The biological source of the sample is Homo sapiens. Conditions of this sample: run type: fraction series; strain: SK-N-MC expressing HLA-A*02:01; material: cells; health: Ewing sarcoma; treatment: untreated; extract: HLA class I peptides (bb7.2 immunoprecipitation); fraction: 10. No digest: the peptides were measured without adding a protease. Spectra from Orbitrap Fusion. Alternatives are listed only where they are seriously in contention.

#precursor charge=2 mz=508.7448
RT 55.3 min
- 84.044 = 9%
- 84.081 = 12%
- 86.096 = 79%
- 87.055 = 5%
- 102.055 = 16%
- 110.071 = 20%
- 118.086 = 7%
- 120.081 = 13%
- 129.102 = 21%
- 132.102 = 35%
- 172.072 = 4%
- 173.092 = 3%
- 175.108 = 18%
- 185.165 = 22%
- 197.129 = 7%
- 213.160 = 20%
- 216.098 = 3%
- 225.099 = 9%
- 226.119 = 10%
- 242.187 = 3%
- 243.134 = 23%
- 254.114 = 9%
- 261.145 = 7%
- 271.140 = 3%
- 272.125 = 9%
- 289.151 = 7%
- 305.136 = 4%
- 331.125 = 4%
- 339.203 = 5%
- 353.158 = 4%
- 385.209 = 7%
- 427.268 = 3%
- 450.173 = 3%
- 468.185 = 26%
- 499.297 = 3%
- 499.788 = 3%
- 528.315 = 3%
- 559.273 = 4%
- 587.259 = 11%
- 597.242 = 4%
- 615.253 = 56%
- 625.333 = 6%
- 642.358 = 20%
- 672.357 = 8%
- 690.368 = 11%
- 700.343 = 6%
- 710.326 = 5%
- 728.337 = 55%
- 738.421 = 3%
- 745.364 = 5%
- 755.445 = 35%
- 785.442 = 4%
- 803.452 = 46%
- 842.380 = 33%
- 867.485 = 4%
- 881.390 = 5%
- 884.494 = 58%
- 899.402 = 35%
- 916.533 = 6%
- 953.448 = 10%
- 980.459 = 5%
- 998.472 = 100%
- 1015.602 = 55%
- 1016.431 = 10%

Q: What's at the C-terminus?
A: Valine (V)

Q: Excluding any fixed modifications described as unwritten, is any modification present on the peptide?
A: No, none.

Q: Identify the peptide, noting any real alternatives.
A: HSQDFLNGV
Assignment confidence: 0.99

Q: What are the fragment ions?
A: {"y1": 118.086, "y2": 175.108, "y3": 289.151, "b2": 225.099, "b3": 353.158, "b4": 468.185, "b5": 615.253, "b6": 728.337, "b7": 842.380, "b8": 899.402, "y3-H2O": 271.140, "y3-NH3": 272.125, "y4-NH3": 385.209, "b4-H2O": 450.173, "b5-H2O": 597.242, "b6-H2O": 710.326, "b8-H2O": 881.390, "a5": 587.259, "a6": 700.343, "int(SQD)": 331.125, "immonium Q-NH3": 84.044, "immonium L/I": 86.096, "immonium N": 87.055, "immonium H": 110.071, "immonium F": 120.081}
Likely interfering peptide: KLNATNIEL [z=2] - y1 132.102, b2 242.187, y2 261.145, b4 427.268, b5 528.315, b6 642.358, b7 755.445